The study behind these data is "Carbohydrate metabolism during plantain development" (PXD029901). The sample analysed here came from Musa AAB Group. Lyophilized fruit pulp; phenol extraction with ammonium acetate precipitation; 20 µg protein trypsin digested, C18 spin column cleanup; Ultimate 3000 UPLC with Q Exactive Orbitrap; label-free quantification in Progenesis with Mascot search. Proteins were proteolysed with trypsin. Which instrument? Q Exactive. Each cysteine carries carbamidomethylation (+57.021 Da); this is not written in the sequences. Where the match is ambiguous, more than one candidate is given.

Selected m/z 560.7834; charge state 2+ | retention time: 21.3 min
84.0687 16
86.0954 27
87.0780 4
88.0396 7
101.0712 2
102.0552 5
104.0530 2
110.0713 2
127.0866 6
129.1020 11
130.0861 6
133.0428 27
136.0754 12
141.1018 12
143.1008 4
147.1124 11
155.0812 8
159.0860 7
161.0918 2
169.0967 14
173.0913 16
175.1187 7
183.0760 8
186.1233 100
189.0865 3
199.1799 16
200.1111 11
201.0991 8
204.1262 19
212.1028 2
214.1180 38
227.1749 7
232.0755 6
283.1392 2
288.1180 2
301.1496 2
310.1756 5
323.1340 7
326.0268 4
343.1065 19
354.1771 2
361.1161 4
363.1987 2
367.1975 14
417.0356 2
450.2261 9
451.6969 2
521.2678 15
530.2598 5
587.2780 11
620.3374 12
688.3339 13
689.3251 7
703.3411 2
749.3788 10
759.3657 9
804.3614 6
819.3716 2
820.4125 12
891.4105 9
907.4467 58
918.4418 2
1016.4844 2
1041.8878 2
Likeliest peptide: NVSAEVASSTR
Assignment confidence: high
Modifications: none
Formula: C44H77N15O19
Precursor mass error: +0.2 ppm
Backbone bonds with an ion: 8 of 10
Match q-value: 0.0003
Precursor neutral mass: 1119.552 Da
Order taken from the database: N1-V2, S9-T10
Fragment ions: {"175.1187": "y_1", "363.1987": "y_3", "450.2261": "y_4", "521.2678": "y_5", "620.3374": "y_6", "749.3788": "y_7", "820.4125": "y_8", "907.4467": "y_9", "214.1180": "b_2", "301.1496": "b_3", "283.1392": "b_3-H2O", "354.1771": "b_4-H2O", "186.1233": "a_2", "288.1180": "int SAE", "102.0552": "immonium E"}